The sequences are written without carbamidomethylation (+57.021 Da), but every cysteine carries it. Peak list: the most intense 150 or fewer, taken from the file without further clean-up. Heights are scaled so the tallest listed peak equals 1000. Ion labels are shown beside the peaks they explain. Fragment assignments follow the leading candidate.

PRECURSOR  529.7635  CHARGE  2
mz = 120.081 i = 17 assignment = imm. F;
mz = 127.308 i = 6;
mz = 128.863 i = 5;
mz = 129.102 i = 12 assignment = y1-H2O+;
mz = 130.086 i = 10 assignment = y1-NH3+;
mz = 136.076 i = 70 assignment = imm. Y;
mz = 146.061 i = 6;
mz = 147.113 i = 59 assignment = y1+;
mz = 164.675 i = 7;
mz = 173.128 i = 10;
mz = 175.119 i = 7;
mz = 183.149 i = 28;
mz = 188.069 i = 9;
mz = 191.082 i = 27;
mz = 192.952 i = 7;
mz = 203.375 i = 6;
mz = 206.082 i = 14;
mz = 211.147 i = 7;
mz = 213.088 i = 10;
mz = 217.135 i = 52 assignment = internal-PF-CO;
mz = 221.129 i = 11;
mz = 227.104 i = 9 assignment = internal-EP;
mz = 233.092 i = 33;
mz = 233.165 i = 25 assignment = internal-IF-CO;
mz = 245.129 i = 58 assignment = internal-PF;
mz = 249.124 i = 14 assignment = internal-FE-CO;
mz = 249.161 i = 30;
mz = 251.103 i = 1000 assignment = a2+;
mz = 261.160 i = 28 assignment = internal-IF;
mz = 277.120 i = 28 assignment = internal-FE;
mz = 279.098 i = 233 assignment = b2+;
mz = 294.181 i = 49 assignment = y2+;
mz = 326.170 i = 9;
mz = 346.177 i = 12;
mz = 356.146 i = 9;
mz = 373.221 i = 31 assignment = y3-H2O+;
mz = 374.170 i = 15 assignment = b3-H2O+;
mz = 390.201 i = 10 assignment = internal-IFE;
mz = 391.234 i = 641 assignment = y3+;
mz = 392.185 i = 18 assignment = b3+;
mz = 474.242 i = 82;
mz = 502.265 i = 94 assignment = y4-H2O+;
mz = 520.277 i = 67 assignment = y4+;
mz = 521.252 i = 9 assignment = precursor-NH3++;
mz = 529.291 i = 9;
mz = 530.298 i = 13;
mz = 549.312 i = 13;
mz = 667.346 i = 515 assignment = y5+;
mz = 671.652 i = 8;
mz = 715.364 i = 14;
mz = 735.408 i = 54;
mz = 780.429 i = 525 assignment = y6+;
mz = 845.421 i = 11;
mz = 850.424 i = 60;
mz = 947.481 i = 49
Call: DYIFEPFK
Probability correct: 0.99
Next best: none
Mods: none | Chemical formula: C53H71N9O14 | Precursor error: +0.4 ppm | Cleavages seen: 6 of 7 | Measured neutral mass: 1057.512 Da

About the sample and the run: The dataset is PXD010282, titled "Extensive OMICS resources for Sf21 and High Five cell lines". Organisms in this study: Spodoptera frugiperda and Trichoplusia ni. Proteins were proteolysed with trypsin. Fragments with a clear isotope pattern were recalculated as singly charged ions.